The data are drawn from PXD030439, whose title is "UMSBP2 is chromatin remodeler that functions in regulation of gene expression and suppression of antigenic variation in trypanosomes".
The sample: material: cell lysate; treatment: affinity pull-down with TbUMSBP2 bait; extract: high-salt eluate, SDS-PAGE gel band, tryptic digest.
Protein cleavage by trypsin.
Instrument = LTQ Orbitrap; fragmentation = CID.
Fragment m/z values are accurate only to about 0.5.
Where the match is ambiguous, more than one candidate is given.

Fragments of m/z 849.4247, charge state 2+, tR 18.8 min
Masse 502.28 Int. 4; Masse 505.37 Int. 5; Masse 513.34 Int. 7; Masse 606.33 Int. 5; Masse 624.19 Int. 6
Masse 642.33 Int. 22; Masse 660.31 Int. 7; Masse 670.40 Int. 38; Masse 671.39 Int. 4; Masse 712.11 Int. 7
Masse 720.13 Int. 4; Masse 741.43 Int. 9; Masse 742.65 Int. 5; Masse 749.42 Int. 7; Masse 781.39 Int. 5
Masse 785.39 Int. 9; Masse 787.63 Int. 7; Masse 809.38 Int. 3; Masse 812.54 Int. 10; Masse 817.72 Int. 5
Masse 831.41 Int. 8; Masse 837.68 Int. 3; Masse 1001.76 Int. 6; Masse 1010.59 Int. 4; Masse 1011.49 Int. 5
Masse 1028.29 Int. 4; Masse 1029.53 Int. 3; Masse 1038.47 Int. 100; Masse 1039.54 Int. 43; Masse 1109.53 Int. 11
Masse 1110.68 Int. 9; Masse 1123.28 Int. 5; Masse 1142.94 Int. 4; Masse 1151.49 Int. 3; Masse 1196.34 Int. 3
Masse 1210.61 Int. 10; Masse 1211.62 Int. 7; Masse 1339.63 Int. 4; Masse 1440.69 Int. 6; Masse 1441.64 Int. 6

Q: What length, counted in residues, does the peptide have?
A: 16 residues long.

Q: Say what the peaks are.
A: 502.28 y4, 670.40 y6, 741.43 y7, 812.54 y8, 1038.47 y10, 1109.53 y11, 1210.61 y12, 1339.63 y13, 1440.69 y14, 785.39 y15++, 660.31 b6, 642.33 b6-H2O, 1010.59 b10-H2O, 1011.49 b10-NH3, 671.39 y6 isotope, 1039.54 y10 isotope, 1110.68 y11 isotope, 1211.62 y12 isotope, 1441.64 y14 isotope

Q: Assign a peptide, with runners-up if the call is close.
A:
1. (ac)-SKTETAPEAAPAPTER (confidence 99%)